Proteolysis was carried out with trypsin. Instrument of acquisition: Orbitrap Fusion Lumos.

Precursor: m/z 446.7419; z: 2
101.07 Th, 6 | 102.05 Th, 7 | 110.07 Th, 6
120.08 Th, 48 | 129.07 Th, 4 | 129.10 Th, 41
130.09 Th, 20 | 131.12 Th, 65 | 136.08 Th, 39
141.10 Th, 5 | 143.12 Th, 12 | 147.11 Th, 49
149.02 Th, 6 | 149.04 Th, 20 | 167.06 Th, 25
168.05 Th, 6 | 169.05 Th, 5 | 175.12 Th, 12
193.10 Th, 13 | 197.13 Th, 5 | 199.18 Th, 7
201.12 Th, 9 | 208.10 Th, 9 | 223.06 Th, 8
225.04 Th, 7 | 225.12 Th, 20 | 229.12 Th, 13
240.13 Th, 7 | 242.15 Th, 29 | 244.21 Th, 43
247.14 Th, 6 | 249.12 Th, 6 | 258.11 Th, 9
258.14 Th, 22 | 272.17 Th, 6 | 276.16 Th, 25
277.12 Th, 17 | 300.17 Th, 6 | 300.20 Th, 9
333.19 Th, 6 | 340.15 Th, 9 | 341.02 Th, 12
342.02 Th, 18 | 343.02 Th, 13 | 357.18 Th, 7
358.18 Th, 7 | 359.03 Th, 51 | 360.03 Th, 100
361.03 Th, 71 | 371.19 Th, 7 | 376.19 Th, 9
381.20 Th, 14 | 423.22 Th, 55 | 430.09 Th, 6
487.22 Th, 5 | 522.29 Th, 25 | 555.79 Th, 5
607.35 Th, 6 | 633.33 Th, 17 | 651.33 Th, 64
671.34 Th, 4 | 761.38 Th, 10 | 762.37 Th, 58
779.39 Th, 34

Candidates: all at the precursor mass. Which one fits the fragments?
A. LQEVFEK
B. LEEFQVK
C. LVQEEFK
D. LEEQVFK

A (LQEVFEK). Matching the b and y ions to the spectrum gives 8 for A, 2 for B, 3 for C and 2 for D.

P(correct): 99%
Interpreted peaks:
651.33,y5
762.37,y6-NH3
423.22,y3
147.11,y1
120.08,Imm-F
129.10,y1-H2O
779.39,y6
242.15,b2
276.16,y2
522.29,y4
258.14,y2-H2O
130.09,y1-NH3
225.12,b2-NH3
633.33,y5-H2O
381.20,y6-H2O^2+
761.38,y6-H2O
376.19,internal EVF
102.05,Imm-E
358.18,internal EVF-H2O
371.19,b3
357.18,internal QEV
101.07,Imm-Q